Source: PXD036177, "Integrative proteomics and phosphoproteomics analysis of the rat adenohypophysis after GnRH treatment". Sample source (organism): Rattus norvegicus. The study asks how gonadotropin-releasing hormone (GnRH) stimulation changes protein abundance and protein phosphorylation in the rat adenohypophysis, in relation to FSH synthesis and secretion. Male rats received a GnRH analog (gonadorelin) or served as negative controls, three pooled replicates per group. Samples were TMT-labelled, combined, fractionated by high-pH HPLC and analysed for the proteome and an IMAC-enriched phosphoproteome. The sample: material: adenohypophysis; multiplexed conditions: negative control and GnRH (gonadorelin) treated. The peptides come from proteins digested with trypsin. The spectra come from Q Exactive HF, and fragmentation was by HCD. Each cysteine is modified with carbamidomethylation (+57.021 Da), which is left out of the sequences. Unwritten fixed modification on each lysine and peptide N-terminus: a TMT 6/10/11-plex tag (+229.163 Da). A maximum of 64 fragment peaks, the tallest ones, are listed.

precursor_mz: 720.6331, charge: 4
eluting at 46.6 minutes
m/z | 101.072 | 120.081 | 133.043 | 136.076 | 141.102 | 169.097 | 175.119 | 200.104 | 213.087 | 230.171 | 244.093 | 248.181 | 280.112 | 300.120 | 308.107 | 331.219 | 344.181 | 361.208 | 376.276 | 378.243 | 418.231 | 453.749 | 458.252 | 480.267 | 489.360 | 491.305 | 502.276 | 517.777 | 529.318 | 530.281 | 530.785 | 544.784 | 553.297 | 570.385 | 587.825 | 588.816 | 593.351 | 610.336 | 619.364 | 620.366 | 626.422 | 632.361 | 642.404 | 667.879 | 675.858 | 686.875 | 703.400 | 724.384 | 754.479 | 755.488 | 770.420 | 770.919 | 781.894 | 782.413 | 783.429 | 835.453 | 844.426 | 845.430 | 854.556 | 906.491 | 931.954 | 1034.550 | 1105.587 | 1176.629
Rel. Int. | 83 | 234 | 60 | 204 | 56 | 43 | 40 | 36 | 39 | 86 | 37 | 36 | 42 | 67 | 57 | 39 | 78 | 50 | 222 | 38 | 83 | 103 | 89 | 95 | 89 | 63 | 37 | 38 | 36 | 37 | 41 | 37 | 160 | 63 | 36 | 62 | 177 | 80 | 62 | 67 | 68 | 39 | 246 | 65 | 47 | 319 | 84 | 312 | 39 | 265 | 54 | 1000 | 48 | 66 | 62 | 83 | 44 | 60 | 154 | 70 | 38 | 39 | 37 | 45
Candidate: TPTLIVYGDQDPMGSSSFQHLK
Estimated confidence: very strong, 99%
Modified residues: only the fixed ones
Calculated mass: 2878.4941 Da
Error: +3.2 ppm
Cleavages seen: 14 of 21
Measured neutral mass: 2878.503 Da
Order taken from the database: P2-T3, G8-Q10, G14-F18
Peak assignments: 376.276 [y1] | 489.360 [y2] | 626.422 [y3] | 754.479 [y4] | 610.336 [y9²⁺] | 675.858 [y10²⁺] | 724.384 [y11²⁺] | 781.894 [y12²⁺] | 931.954 [y15²⁺] | 331.219 [b1] | 529.318 [b3] | 642.404 [b4] | 755.488 [b5] | 854.556 [b6] | 101.072 [immonium Q] | 120.081 [immonium F] | 136.076 [immonium Y] | 230.171 [whole tag]
Probably co-isolated: YSIQNAQAAFCFSETIPAPTGKEEAQQR (5+, m/z 720.97): 175.119 [y1] | 480.267 [b2] | 502.276 [y4] | 593.351 [b3] | 835.453 [b5] | 906.491 [b6] | 1034.550 [b7] | 1105.587 [b8] | 1176.629 [b9]